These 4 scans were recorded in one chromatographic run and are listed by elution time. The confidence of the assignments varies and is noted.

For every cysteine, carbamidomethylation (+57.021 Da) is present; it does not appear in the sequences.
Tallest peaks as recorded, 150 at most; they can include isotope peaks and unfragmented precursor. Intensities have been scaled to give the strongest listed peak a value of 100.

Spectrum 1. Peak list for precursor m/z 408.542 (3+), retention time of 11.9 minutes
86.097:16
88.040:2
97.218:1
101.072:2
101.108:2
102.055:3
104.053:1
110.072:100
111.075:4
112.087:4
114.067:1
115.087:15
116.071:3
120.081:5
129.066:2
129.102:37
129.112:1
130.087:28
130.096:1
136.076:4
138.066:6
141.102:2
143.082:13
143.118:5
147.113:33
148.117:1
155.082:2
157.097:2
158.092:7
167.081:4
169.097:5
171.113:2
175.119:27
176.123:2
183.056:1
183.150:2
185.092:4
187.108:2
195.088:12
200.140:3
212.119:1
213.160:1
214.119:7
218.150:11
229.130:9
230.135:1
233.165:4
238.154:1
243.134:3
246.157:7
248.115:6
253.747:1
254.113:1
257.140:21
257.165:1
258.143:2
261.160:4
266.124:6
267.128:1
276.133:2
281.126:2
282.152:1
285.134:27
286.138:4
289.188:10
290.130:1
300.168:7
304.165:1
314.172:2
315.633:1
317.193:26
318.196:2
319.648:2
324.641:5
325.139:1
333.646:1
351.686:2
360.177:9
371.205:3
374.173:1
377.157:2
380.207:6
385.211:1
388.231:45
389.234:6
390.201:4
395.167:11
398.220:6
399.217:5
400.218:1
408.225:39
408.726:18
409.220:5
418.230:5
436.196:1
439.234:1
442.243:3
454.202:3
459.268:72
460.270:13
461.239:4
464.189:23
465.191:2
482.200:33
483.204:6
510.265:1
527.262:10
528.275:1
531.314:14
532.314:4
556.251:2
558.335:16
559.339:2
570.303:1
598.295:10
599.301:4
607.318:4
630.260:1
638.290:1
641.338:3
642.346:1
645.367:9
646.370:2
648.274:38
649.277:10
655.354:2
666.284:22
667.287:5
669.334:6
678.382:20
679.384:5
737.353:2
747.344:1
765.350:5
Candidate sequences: {"HGAESPSVAAAAR": 0.99}
Protein match: RND transporter, hydrophobe/amphiphile efflux-1 (HAE1) family (MXAN_2967, Q1D847); Order taken from the database: H1-G2
Peak assignments:
mz,ion
175.119,y1+
246.157,y2+
317.193,y3+
388.231,y4+
459.268,y5+
558.335,y6+
645.367,y7+
195.088,b2+
266.124,b3+
395.167,b4+
482.200,b5+
290.130,b6++
666.284,b7+
333.646,b7++
765.350,b8+
158.092,y1-NH3+
229.130,y2-NH3+
300.168,y3-NH3+
371.205,y4-NH3+
442.243,y5-NH3+
248.115,b3-H2O+
377.157,b4-H2O+
464.189,b5-H2O+
281.126,b6-H2O++
648.274,b7-H2O+
324.641,b7-H2O++
747.344,b8-H2O+
374.173,b8-H2O++
454.202,a5+
638.290,a7+
737.353,a8+
101.072,internal GA-CO
115.087,internal AA-CO
129.066,internal GA
143.082,internal AA
143.118,internal VA-CO
157.097,internal SP-CO
167.081,internal SP-H2O
169.097,internal SV-H2O
171.113,internal VA
185.092,internal SP
187.108,internal SV
214.119,internal AAA
258.143,internal SVA
102.055,imm. E
110.072,imm. H
112.087,imm. R-NH3
129.112,imm. R
111.075,imm. H M+1
176.123,y1+ M+1
230.135,y2-NH3+ M+1
267.128,b3+ M+1
318.196,y3+ M+1
325.139,b7-H2O++ M+1
389.234,y4+ M+1
460.270,y5+ M+1
465.191,b5-H2O+ M+1
483.204,b5+ M+1
559.339,y6+ M+1
646.370,y7+ M+1
649.277,b7-H2O+ M+1
667.287,b7+ M+1

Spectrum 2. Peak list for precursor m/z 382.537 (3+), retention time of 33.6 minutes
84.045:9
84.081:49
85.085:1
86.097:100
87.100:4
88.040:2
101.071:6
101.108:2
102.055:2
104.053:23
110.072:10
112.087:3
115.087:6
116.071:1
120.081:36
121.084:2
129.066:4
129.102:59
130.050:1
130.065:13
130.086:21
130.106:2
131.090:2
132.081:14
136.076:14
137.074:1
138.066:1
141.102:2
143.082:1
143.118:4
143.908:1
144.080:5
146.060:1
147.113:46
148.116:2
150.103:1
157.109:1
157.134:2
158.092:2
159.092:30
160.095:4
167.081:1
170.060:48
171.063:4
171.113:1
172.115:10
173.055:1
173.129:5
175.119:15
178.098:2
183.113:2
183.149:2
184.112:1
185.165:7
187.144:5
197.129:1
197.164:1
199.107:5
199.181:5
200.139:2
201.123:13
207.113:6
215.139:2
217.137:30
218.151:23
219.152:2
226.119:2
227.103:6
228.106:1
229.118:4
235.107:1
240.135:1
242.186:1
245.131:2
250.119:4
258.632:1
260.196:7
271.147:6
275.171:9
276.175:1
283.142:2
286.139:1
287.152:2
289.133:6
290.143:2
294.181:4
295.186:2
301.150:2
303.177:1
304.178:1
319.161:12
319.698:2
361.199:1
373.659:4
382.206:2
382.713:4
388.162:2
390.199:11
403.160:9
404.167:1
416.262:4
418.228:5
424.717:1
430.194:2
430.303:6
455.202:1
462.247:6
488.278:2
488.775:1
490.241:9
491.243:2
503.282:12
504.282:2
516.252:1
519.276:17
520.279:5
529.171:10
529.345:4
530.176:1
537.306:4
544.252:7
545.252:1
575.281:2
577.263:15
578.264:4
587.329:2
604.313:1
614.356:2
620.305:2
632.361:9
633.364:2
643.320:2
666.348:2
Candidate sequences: {"KEWQALDQK": 0.65}
Peak assignments:
mz,ion
147.113,y1+
275.171,y2+
390.199,y3+
503.282,y4+
643.320,b5+
129.102,y1-H2O+
130.086,y1-NH3+
240.135,b2-H2O+
101.108,a1+
84.045,imm. E-H2O
84.081,imm. K-NH3
86.097,imm. L/I
88.040,imm. D
101.071,imm. Q
102.055,imm. E
159.092,imm. W
85.085,imm. K-NH3 M+1
87.100,imm. L/I M+1
131.090,y1-NH3+ M+1
148.116,y1+ M+1
160.095,imm. W M+1
276.175,y2+ M+1
504.282,y4+ M+1

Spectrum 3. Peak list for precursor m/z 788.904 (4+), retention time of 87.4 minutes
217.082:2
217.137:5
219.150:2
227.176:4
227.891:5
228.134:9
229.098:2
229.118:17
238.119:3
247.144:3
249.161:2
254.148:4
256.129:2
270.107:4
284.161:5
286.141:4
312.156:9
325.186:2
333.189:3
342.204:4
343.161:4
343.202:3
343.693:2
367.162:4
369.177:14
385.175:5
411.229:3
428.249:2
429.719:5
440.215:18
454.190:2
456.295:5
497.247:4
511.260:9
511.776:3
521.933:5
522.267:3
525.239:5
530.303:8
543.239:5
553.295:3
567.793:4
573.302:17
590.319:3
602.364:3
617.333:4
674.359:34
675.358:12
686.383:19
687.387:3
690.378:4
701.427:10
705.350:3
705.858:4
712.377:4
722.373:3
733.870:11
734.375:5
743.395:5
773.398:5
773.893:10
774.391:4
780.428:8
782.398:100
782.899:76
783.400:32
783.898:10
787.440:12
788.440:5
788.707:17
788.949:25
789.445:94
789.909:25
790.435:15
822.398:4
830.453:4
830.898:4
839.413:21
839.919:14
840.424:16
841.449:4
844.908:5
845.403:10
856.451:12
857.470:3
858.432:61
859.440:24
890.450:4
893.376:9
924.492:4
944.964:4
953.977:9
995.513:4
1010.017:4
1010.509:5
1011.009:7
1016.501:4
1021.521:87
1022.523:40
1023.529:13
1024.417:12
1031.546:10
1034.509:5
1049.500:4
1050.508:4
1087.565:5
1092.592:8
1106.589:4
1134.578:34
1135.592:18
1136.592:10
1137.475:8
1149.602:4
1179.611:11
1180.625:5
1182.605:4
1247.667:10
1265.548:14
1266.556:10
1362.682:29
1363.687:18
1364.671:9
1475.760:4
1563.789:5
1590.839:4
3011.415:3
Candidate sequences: {"RSESLLGDYLLDLNPGTESAPHLGSGGQIR": 0.99}
Protein match: Mce family protein (MXAN_3719, Q1D618); Order taken from the database: R1-L5, T17-E18, A20-P21, H22-L23, G26-R30
Peak assignments:
mz,ion
530.303,y5+
617.333,y6+
674.359,y7+
924.492,y9+
1092.592,y11+
1179.611,y12+
590.319,y12++
705.350,y14++
733.870,y15++
1563.789,y16+
782.398,y16++
521.933,y16+++
839.413,y17++
1010.017,y20++
573.302,b5+
686.383,b6+
343.693,b6++
743.395,b7+
858.432,b8+
429.719,b8++
511.260,b9++
1134.578,b10+
567.793,b10++
1247.667,b11+
1362.682,b12+
1475.760,b13+
773.398,y16-H2O++
773.893,y16-NH3++
830.898,y17-NH3++
944.964,y19-NH3++
1106.589,a10+
217.082,internal SE
227.176,internal LL
228.134,internal LN
229.118,internal LD
238.119,internal PGT-H2O
256.129,internal PGT
286.141,internal LGD
325.186,internal LNP
342.204,internal LLD
343.161,internal DLN
440.215,internal DLNP
543.239,internal PGTESA
522.267,y16+++ M+1
675.358,y7+ M+1
687.387,b6+ M+1
705.858,y14++ M+1
734.375,y15++ M+1
774.391,y16-NH3++ M+1
782.899,y16++ M+1
783.400,y16++ M+2
783.898,y16++ M+3
839.919,y17++ M+1
840.424,y17++ M+2
859.440,b8+ M+1
1135.592,b10+ M+1
1136.592,b10+ M+2
1363.687,b12+ M+1

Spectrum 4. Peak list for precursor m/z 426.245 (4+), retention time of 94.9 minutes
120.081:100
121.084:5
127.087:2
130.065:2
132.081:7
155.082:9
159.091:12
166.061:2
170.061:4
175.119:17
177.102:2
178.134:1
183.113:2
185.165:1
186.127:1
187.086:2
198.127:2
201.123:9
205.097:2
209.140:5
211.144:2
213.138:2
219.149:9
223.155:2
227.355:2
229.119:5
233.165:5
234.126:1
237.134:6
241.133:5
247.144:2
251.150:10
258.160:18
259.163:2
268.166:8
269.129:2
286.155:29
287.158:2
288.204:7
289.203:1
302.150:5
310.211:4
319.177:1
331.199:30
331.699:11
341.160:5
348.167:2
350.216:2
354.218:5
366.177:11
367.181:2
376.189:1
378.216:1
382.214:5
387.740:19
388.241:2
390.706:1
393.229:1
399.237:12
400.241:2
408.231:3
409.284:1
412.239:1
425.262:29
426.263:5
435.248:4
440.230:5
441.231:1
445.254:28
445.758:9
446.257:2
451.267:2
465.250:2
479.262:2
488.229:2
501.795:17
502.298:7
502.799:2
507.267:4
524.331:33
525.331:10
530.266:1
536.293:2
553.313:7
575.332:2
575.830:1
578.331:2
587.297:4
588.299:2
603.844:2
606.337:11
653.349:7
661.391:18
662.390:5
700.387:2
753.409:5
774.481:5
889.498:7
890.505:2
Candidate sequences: {"WVLPGFIDLHVHLR": 0.99}
Protein match: Dihydroorotase (pyrC, Q1D6L8); Order taken from the database: W1-V2
Peak assignments:
mz,ion
175.119,y1+
288.204,y2+
213.138,y3++
524.331,y4+
661.391,y5+
331.199,y5++
774.481,y6+
387.740,y6++
889.498,y7+
445.254,y7++
501.795,y8++
575.332,y9++
603.844,y10++
435.248,y11+++
286.155,b2+
399.237,b3+
553.313,b5+
700.387,b6+
408.231,y3-NH3+
258.160,a2+
127.087,internal PG-CO
155.082,internal PG
177.102,internal GF-CO
201.123,internal ID-CO
205.097,internal GF
209.140,internal HV-CO
211.144,internal LP
223.155,internal LH-CO
229.119,internal ID
237.134,internal HV
251.150,internal LH
268.166,internal LPG
302.150,internal PGF
310.211,internal VLP
350.216,internal LHV
366.177,internal DLH
376.189,internal FID
465.250,internal DLHV
479.262,internal IDLH
530.266,internal PGFID
120.081,imm. F
159.091,imm. W
121.084,imm. F M+1
259.163,a2+ M+1
287.158,b2+ M+1
331.699,y5++ M+1
367.181,internal DLH M+1
388.241,y6++ M+1
400.241,b3+ M+1
445.758,y7++ M+1
446.257,y7++ M+2
502.298,y8++ M+1
502.799,y8++ M+2
525.331,y4+ M+1
575.830,y9++ M+1
662.390,y5+ M+1
890.505,y7+ M+1

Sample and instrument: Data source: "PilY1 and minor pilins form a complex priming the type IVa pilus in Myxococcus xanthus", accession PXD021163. The analysed material came from Myxococcus xanthus DK 1622. The sample: strain: DK1622 derivative. Peptides were produced with trypsin as the protease. The data come from Q Exactive.